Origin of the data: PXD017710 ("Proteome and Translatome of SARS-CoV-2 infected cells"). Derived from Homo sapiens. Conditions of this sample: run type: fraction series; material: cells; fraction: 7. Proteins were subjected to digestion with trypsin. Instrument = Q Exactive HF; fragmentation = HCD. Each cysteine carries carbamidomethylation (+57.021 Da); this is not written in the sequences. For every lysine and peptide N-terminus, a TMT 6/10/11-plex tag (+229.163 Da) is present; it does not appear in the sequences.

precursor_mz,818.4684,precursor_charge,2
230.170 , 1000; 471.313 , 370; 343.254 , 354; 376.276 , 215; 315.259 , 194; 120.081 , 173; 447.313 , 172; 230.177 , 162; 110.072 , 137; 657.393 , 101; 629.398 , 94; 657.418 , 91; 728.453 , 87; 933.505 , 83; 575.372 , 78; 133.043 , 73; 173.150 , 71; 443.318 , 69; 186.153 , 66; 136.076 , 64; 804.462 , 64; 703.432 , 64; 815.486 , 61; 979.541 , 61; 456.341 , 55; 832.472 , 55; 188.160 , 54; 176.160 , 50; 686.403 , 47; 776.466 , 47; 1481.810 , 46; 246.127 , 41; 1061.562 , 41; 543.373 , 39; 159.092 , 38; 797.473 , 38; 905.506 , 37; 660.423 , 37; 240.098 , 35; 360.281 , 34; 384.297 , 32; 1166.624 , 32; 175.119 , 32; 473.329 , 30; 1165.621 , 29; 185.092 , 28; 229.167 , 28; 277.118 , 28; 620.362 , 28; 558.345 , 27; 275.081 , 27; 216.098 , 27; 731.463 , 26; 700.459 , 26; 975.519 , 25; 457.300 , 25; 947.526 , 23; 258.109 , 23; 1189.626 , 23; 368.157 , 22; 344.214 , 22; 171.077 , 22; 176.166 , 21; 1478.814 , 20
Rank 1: LQWFEQQAK (very high)
Mods: only the fixed ones | Elemental formula: C71[13C]8H120N16[15N]2O19 | Calculated mass: 1634.9186 Da | Intensity explained: 68% | Bond coverage: 8 of 8 | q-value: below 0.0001 | Species: Homo sapiens | Precursor neutral mass: 1634.922 Da
Annotation: imm(F) 120.081, imm(W) 159.092, tag ion 230.170, int. EQ-H2O 240.098, int. EQ 258.109, int. FE 277.118, a1 315.259, b1 343.254, y1 376.276, a2 443.318, y2 447.313, b2 471.313, y3-NH3 558.345, y3 575.372, a3 629.398, b3 657.393, y4-NH3 686.403, y4 703.432, a4 776.466, b4 804.462, y5 832.472, a5 905.506, b5 933.505, y6 979.541, b6 1061.562, y7 1165.621, y7 isotope 1166.624, b7 1189.626